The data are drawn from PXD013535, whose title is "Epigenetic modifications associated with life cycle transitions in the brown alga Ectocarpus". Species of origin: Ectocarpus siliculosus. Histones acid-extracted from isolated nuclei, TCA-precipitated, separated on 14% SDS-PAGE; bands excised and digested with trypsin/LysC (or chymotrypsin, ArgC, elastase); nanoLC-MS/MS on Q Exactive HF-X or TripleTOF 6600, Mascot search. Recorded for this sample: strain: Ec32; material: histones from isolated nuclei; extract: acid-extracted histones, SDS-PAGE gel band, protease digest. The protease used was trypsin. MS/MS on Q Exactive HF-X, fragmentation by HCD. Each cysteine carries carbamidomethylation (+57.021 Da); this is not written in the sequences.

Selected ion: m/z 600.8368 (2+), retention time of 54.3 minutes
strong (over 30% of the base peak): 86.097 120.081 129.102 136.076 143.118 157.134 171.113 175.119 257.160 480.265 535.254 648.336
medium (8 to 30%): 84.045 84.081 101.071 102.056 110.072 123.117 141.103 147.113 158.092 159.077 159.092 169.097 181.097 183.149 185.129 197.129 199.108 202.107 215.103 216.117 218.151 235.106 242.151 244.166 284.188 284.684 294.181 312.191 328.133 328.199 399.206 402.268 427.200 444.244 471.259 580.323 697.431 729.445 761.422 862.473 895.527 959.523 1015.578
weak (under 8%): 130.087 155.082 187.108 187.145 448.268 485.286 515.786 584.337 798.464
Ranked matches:
  GLAPTLLGSM[Oxidation]PK - 99%
Molecular formula: C53H93N13O16S | Calculated mass: 1199.6584 Da | Precursor mass error: +0.5 ppm | Backbone bonds with an ion: 8 of 11 | Protein match: Uncharacterized protein (Esi_0046_0111, D7G1Z4) | Residues: 72-83 | Protein's organism: Ectocarpus siliculosus | Neutral mass: 1199.659 Da
Ions assigned: 84.08 is K-NH3 immonium; 86.10 is L/I immonium; 129.10 is y1-H2O; 130.09 is y1-NH3; 143.12 is a2; 147.11 is y1; 171.11 is b2; 242.15 is b3; 244.17 is y2; 294.18 is internal-PTL-H2O; 312.19 is internal-PTL; 448.27 is y9-CH4SO(2+); 471.26 is y9-H2O(2+); 480.27 is y9(2+); 515.79 is y10(2+); 535.25 is y5; 584.34 is y6-CH4SO; 648.34 is y6; 761.42 is y7; 862.47 is y8; 895.53 is y9-CH4SO; 959.52 is y9